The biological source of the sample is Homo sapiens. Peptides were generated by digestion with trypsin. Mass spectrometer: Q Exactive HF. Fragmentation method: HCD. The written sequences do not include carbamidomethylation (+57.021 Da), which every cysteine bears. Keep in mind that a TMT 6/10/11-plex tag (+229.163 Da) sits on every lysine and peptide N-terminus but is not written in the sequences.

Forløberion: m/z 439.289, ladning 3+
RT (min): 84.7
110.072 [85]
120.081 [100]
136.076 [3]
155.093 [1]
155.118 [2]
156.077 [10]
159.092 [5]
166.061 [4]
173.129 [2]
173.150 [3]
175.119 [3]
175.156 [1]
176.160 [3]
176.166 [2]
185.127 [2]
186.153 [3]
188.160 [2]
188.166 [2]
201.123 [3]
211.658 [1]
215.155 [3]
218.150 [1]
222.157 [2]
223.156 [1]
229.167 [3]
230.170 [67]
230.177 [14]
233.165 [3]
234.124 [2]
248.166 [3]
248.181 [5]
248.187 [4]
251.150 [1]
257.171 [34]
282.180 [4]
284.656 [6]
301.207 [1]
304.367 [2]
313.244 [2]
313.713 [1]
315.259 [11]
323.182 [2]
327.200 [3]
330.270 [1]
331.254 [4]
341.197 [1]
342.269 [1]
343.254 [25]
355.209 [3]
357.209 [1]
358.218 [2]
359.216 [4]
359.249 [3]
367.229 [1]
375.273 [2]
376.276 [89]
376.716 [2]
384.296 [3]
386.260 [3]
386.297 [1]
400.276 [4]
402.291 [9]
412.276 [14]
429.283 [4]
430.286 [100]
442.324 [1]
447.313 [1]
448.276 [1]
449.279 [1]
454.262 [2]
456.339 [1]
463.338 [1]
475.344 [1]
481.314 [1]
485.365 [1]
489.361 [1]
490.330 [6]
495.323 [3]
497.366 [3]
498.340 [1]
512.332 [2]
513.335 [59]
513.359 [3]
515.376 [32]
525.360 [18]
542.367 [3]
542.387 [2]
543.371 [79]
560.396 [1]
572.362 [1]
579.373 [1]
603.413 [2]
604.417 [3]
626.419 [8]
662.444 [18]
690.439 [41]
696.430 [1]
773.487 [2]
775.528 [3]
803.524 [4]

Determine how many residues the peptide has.
The peptide is 7 residues long.

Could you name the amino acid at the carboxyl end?
Lysine, i.e. K.

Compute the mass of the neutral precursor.
Neutral mass: 1314.845 Da; formula: (m/z − 1.00728) × 3.

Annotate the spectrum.
110.07 → H immonium
120.08 → F immonium
173.13 → int SI-CO
201.12 → int SI
223.16 → int IH-CO
230.17 → whole tag
251.15 → int IH
257.17 → y2 2+
313.71 → y3 2+
315.26 → a1
343.25 → b1
359.25 → y1-NH3
376.28 → y1
402.29 → a2
412.28 → b2-H2O
430.29 → b2
495.32 → y2-H2O
513.34 → y2
515.38 → a3
525.36 → b3-H2O
543.37 → b3
626.42 → y3
662.44 → a4
690.44 → b4
773.49 → y4
775.53 → a5
803.52 → b5

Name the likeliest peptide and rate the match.
* LSIFIHK, probability 99%

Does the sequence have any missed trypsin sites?
None.

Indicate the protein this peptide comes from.
Probable E3 ubiquitin-protein ligase HECTD4 (HECTD4, Q9Y4D8), residues 1529 to 1535.

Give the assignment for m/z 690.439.
The peak at m/z 690.439 belongs to b4, i.e. the first 4 residues (LSIF), charge 1+.